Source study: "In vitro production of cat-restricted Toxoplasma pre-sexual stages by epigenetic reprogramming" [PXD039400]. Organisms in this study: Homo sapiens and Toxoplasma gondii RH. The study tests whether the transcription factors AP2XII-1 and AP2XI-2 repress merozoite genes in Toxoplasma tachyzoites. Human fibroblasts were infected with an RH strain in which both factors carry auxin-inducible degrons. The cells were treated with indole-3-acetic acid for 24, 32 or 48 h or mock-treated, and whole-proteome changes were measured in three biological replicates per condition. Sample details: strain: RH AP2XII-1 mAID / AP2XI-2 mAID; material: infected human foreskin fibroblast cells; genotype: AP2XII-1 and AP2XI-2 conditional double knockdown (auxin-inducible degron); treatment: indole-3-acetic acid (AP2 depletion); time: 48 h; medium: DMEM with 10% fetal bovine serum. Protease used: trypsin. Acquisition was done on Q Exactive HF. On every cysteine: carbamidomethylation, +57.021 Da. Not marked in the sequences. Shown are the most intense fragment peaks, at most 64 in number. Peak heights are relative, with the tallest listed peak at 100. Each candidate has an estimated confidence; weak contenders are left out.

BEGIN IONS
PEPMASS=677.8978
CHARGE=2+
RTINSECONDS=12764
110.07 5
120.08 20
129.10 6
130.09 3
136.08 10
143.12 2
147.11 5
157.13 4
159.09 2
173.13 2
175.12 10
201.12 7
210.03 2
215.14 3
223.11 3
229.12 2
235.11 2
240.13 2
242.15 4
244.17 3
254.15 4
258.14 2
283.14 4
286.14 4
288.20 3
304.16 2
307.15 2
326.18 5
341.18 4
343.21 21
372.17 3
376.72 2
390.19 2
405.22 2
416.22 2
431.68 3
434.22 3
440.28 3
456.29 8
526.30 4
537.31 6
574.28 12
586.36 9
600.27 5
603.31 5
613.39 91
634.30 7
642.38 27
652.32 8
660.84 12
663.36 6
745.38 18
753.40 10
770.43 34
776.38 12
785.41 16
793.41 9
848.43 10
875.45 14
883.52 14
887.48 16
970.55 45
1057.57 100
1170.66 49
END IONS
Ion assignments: 1057.57 (y9) | 1170.66 (y10) | 970.55 (y8) | 770.43 (y6) | 642.38 (y5) | 343.21 (y3) | 883.52 (y7) | 175.12 (y1) | 753.40 (y6-NH3) | 456.29 (y4) | 201.12 (internal-LS) | 326.18 (y3-NH3) | 242.15 (internal-LQ) | 157.13 (a2) | 159.09 (immonium W) | 173.13 (internal-LS-CO)
Best match: LALSSLQWLPAR, confident, 99%
Formula: C63H103N17O16
Calculated monoisotopic mass: 1353.7769 Da
Mass error: +3.1 ppm
Intensity explained: 48%
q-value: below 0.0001
Neutral mass: 1353.781 Da
Order not shown by the fragments: L1-A2, P10-A11